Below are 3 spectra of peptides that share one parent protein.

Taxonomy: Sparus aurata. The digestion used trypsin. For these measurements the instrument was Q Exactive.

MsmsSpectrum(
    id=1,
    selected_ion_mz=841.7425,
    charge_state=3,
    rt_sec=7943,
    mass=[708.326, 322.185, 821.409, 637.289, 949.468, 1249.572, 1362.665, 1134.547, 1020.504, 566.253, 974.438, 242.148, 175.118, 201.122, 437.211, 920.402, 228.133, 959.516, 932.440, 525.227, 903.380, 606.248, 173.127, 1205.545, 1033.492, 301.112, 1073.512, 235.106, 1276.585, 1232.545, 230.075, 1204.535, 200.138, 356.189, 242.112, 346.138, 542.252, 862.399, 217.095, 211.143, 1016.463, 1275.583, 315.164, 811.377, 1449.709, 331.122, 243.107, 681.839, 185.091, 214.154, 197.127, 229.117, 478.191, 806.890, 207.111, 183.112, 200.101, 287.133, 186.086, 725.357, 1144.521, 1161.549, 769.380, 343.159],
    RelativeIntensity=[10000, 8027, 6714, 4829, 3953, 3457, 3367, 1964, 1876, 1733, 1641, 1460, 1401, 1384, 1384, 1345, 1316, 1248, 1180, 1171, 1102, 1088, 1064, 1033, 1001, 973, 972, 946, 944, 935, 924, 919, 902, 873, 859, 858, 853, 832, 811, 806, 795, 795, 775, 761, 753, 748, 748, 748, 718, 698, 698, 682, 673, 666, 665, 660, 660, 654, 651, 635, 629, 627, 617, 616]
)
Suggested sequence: FSENQSLNLQIDNAQLAAEDFR (99%)
Matched peaks:
y(1)	175.118
y(2)	322.185
y(3)	437.211
y(4)	566.253
y(5)	637.289
y(6)	708.326
y(7)	821.409
y(8)	949.468
y(9)	1020.504
y(10)	1134.547
y(11)	1249.572
y(12)	1362.665
b(2)	235.106
b(4)	478.191
b(5)	606.248
b(8)	920.402
b(9)	1033.492
b(10)	1161.549
y(8)-NH3	932.440
y(11)-NH3	1232.545
b(2)-H2O	217.095
b(3)-H2O	346.138
b(8)-NH3	903.380
b(9)-NH3	1016.463
b(10)-NH3	1144.521
a(2)	207.111
internal SL-CO	173.127
internal SL-H2O	183.112
internal NA	186.086
internal AQ	200.101
internal LN-CO	200.138
internal SL	201.122
internal LQ-CO	214.154
internal LN	228.133
internal ID	229.117
internal DN	230.075
internal LQ	242.148
internal NQ	243.107
internal DNA	301.112
internal SLN	315.164
internal SEN	331.122
internal IDN	343.159
internal NLQ	356.189

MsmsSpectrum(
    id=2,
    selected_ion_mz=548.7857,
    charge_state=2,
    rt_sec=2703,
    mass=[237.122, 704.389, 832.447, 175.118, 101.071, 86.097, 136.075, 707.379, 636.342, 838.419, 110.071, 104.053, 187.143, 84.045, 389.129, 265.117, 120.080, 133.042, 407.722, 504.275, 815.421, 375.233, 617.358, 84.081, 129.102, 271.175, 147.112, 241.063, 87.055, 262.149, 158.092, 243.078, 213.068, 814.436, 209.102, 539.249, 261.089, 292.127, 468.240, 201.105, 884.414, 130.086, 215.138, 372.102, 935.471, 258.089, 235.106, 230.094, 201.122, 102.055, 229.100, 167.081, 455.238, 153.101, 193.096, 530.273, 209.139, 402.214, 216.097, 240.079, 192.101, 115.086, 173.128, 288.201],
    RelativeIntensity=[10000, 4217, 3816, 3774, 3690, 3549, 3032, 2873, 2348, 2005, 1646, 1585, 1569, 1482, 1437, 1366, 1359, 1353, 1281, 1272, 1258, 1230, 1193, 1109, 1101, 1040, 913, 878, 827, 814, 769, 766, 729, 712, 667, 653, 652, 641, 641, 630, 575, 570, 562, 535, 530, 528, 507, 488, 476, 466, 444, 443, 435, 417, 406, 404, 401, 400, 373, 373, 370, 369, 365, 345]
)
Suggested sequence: TYQSLEISR (99%)
Matched peaks:
y(1)	175.118
y(2)	262.149
y(3)	375.233
y(4)	504.275
y(5)	617.358
y(6)	704.389
y(7)	832.447
b(2)	265.117
y(1)-NH3	158.092
y(7)-H2O	814.436
y(7)-NH3	815.421
y(7)-H2O^2+	407.722
a(2)	237.122
internal SL-CO	173.128
internal SL	201.122
internal QS	216.097
internal YQ	292.127
E-H2O immonium	84.045
L/I immonium	86.097
Q immonium	101.071
E immonium	102.055
Y immonium	136.075
Another precursor seems to contribute: C[Carbamidomethyl]PMAGYQIR/2 at m/z 548.26, with b(2) 258.089, y(2) 288.201, b(3) 389.129, y(5) 636.342, y(6) 707.379, y(7) 838.419, y(8) 935.471

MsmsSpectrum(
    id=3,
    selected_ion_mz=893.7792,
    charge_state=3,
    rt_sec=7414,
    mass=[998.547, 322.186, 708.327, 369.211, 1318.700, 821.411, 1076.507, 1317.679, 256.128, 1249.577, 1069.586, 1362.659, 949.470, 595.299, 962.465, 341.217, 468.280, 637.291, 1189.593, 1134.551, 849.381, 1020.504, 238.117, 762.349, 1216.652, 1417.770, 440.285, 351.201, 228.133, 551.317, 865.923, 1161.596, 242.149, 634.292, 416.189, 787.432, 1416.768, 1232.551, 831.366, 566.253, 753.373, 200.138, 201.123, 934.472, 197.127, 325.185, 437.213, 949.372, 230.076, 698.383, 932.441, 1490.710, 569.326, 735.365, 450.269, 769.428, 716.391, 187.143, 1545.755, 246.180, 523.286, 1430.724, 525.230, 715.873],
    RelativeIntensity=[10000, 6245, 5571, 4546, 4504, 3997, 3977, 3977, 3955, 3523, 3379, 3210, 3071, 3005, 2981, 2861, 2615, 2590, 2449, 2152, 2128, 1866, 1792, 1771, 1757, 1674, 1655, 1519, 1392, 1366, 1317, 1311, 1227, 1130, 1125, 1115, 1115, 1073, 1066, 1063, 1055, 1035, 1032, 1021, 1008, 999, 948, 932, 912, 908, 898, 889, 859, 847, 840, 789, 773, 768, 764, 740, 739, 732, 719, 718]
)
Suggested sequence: RFSENQSLNLQIDNAQLAAEDFR (99%)
Matched peaks:
y(2)	322.186
y(3)	437.213
y(4)	566.253
y(5)	637.291
y(6)	708.327
y(7)	821.411
y(8)	949.470
y(9)	1020.504
y(10)	1134.551
y(11)	1249.577
y(12)	1362.659
y(13)	1490.710
b(5)	634.292
b(6)	762.349
b(7)	849.381
b(8)	962.465
b(9)	1076.507
b(10)	1189.593
b(10)^2+	595.299
b(12)	1430.724
b(12)^2+	715.873
b(13)	1545.755
b(15)^2+	865.923
y(8)-NH3	932.441
y(11)-NH3	1232.551
b(7)-H2O	831.366
b(7)-H2O^2+	416.189
a(8)	934.472
a(10)	1161.596
internal LN-CO	200.138
internal SL	201.123
internal LN	228.133
internal DN	230.076
internal LQ	242.149
internal LNL	341.217

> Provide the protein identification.
Keratin 99 (LOC115581206, A0A671TU92).

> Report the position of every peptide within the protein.
RFSENQSLNLQIDNAQLAAEDFR (231-253), FSENQSLNLQIDNAQLAAEDFR (232-253), TYQSLEISR (389-397).

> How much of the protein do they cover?
Coverage 6% (32/524 residues).